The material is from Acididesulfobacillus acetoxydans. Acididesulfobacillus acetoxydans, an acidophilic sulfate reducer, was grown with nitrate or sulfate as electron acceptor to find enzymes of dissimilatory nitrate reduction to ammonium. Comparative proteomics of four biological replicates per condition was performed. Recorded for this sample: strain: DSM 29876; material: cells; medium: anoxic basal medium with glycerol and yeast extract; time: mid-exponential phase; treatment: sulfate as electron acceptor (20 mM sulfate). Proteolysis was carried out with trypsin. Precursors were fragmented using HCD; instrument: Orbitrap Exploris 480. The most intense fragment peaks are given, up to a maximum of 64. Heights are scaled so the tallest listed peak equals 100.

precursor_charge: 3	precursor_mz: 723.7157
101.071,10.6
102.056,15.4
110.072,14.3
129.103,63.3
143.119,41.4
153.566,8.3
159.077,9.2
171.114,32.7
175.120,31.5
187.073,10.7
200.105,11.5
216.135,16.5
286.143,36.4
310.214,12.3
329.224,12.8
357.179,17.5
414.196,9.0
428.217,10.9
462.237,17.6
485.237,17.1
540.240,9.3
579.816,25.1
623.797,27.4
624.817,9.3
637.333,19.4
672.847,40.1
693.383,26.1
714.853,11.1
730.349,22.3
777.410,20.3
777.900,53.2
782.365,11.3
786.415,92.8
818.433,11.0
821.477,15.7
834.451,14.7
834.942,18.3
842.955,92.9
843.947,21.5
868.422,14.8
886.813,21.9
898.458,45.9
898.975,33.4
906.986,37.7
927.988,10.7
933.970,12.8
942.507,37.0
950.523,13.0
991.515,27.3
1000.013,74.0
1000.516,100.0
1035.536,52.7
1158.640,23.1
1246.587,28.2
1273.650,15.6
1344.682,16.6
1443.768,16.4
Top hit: VADAQIQVADAHEKGFWKR
Estimated probability: 0.99
PTMs: none; Molecular formula: C97H149N29O28; Monoisotopic mass: 2168.1127 Da; Precursor mass error: +5.8 ppm; Explained intensity: 76%; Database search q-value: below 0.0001; From protein: Small acid-soluble spore protein, alpha/beta-type, conserved site (DEACI_0550, A0A8S0W237); Taxon: Acididesulfobacillus acetoxydans; Precursor neutral mass: 2168.125 Da; Stretches of unproven order: A11-H12, G15-W17
What each peak is: 101.071 is imm Q | 102.056 is imm E | 110.072 is imm H | 143.119 is a2 | 159.077 is internal-AD-CO | 171.114 is b2 | 175.120 is y1 | 187.073 is internal-AD | 200.105 is internal-AQ | 286.143 is b3 | 357.179 is b4 | 428.217 is internal-DAQI | 462.237 is internal-EKGF | 485.237 is b5 | 579.816 is y9++ | 637.333 is y10++ | 672.847 is y11++ | 693.383 is y5 | 777.410 is y13-H2O++ | 777.900 is y13-NH3++ | 786.415 is y13++ | 821.477 is y6 | 834.451 is y14-NH3++ | 842.955 is y14++ | 898.458 is y15-NH3++ | 906.986 is y15++ | 933.970 is b17++ | 942.507 is y16++ | 950.523 is y7 | 991.515 is y17-NH3++ | 1000.013 is y17++ | 1000.516 is y17++ iso1 | 1035.536 is y18++ | 1158.640 is y9 | 1273.650 is y10 | 1344.682 is y11 | 1443.768 is y12